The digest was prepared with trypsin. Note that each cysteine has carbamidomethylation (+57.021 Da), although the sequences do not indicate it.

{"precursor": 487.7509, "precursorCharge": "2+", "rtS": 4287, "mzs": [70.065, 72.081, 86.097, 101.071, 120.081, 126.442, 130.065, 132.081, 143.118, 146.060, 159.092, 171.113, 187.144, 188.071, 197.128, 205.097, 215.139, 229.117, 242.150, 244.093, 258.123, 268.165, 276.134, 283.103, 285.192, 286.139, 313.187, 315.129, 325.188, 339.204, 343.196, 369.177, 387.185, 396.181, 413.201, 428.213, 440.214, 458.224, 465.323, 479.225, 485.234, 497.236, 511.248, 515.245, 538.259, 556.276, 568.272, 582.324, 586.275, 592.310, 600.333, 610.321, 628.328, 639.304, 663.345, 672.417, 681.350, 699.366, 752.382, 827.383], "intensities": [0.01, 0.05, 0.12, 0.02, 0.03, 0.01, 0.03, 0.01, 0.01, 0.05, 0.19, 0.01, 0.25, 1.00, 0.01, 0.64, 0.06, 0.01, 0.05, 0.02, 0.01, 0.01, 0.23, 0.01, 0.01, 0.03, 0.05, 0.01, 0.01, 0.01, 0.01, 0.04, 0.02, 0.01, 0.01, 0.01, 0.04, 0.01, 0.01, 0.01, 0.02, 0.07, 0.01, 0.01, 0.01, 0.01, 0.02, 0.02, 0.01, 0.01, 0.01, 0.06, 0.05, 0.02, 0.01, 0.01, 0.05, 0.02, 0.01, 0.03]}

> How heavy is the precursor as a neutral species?
In daltons, 973.487, from (m/z − 1.00728) × 2.

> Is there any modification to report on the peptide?
No modifications to list.

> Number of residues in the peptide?
10 residues.

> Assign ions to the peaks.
[(205.097, "y1"), (187.144, "a2"), (276.134, "y2"), (159.092, "Imm-W"), (86.097, "Imm-L/I"), (497.236, "b6-18"), (215.139, "b2"), (610.321, "b7-18"), (242.150, "int. AGL"), (681.350, "b8-18"), (628.328, "b7"), (313.187, "int. AGLA"), (369.177, "b4-18"), (440.214, "b5-18"), (286.139, "int. LGD"), (699.366, "b8"), (387.185, "b4"), (244.093, "int. GDA"), (171.113, "int. LG"), (143.118, "int. LG-28"), (600.333, "a7"), (515.245, "b6"), (197.128, "b2-18"), (458.224, "b5"), (258.123, "y2-18")]

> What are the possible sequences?
TLGDAGLAAW
Probability: 99%

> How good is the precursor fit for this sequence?
Theoretical m/z 487.7507; mass error +0.4 ppm.